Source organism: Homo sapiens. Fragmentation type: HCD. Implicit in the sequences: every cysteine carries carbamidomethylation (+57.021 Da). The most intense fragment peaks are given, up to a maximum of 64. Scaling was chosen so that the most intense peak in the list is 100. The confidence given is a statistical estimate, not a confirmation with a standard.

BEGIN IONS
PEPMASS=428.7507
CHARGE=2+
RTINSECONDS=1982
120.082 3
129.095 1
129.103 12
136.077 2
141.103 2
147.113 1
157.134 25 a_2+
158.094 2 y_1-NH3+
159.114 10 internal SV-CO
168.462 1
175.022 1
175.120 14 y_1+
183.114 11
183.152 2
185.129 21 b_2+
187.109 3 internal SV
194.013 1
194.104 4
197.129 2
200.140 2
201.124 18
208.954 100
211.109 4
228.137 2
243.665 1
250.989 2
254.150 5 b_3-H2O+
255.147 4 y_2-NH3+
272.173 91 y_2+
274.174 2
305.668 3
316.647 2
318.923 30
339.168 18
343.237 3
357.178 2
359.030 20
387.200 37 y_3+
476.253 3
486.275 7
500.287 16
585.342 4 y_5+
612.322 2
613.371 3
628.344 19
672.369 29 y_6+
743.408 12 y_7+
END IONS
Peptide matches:
#1 LASVVDPR (almost certain)
Formula: C37H65N11O12 | Explained intensity: 46% | Backbone bonds with an ion: 6 of 7 | Measured neutral mass: 855.487 Da | Order not shown by the fragments: none